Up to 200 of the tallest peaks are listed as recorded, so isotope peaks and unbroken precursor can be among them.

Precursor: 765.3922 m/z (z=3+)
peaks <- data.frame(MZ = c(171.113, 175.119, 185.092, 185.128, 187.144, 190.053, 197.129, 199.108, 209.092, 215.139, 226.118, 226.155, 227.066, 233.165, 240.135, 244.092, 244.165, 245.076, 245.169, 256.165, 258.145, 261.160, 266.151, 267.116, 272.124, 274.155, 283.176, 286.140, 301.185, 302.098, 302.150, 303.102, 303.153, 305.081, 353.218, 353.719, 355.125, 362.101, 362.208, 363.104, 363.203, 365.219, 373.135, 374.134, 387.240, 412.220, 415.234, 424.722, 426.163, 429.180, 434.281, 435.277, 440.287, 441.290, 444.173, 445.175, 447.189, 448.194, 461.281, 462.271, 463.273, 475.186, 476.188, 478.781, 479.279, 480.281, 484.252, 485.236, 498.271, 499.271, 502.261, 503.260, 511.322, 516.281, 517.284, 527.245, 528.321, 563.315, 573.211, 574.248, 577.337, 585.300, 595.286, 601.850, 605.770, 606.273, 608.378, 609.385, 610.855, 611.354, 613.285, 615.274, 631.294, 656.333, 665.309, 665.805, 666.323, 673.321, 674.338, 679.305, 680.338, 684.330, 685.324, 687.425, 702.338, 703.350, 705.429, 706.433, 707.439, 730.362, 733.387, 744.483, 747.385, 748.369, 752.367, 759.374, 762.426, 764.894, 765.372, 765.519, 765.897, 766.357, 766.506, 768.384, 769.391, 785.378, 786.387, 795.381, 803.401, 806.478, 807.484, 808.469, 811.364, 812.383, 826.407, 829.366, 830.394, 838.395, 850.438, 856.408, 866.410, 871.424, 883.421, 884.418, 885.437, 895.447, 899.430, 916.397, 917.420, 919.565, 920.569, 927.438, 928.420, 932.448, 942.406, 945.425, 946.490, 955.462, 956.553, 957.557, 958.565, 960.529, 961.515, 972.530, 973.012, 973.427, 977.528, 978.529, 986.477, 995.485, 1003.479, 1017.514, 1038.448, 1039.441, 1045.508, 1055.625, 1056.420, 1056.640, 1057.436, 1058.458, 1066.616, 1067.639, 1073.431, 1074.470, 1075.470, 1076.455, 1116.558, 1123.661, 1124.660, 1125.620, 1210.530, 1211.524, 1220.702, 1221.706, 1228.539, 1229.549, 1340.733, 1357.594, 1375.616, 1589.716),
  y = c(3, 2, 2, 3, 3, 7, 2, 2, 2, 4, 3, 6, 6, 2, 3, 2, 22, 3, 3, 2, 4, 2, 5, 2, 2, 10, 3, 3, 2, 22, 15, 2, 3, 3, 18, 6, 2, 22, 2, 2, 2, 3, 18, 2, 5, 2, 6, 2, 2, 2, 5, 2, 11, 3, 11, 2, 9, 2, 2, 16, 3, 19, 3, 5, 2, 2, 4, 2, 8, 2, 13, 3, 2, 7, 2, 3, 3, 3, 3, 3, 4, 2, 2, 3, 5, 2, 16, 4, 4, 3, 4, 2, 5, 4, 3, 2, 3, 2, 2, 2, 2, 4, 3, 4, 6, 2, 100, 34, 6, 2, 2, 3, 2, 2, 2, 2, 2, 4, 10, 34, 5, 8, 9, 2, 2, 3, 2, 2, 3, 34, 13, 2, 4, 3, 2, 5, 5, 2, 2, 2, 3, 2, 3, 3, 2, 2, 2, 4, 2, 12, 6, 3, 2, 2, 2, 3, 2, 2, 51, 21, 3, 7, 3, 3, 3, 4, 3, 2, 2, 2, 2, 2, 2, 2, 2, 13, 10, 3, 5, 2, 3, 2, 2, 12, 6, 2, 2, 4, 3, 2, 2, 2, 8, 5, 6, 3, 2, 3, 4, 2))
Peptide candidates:
1. (+42.01)-SDGAAEKQSGTPGFLTPPAPVPK: 0.99
Calculated mass: 2293.1590 Da | Bond coverage: 18 of 22 | Protein: Serine/threonine-protein kinase WNK1 (Wnk1, P83741)
Fragment matches:
171.113 → int. TP-28
187.144 → int. LT-28
197.129 → int. PV
199.108 → int. TP
215.139 → int. LT
226.155 → y2-18
227.066 → b2-18
233.165 → int. FL-28
240.135 → int. EK-18
244.092 → int. DGA
244.165 → y2
245.076 → b2
245.169 → y2 iso1
256.165 → y5^2
258.145 → int. EK
261.160 → int. FL
266.151 → int. PPA
272.124 → int. AAE
302.098 → b3
302.150 → int. PGF
303.102 → b3 iso1
303.153 → int. PGF iso1
353.218 → y7^2
353.719 → y7^2 iso1
355.125 → b4-18
362.208 → int. FLT
363.203 → int. PPAP
365.219 → int. PAPV
373.135 → b4
415.234 → int. PGFL
426.163 → b5-18
440.287 → y4
441.290 → y4 iso1
444.173 → b5
445.175 → b5 iso1
462.271 → int. PPAPV
463.273 → int. PPAPV iso1
511.322 → y5
516.281 → int. PGFLT
517.284 → int. PGFLT iso1
573.211 → b6
601.850 → y12-18^2
605.770 → b13-18^2
606.273 → b13-18^2 iso1
608.378 → y6
609.385 → y6 iso1
610.855 → y12^2
611.354 → y12^2 iso1
679.305 → b14-18^2
705.429 → y7
706.433 → y7 iso1
707.439 → y7 iso2
795.381 → b16^2
806.478 → y8
807.484 → y8 iso1
811.364 → b8-18
829.366 → b8
883.421 → b18-18^2
916.397 → b9
919.565 → y9
920.569 → y9 iso1
945.425 → a10
961.515 → y19^2
973.427 → b10
1057.436 → b11-17
1066.616 → y10
1074.470 → b11
1075.470 → b11 iso1
1123.661 → y11
1124.660 → y11 iso1
1210.530 → b13-18
1211.524 → b13-18 iso1
1220.702 → y12
1221.706 → y12 iso1
1228.539 → b13
1229.549 → b13 iso1
1357.594 → b14-18
1375.616 → b14

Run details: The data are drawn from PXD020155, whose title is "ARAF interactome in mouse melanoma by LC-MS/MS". Species of origin: Mus musculus. Conditions of this sample: strain: NRAS-mutated mouse melanoma cells; material: cultured melanoma cells; medium: HAM F-12 with 10% fetal bovine serum; extract: anti-ARAF immunoprecipitation, on-bead tryptic digest. Cleaved with trypsin. For these measurements the instrument was Q Exactive HF-X and fragmentation was done by HCD.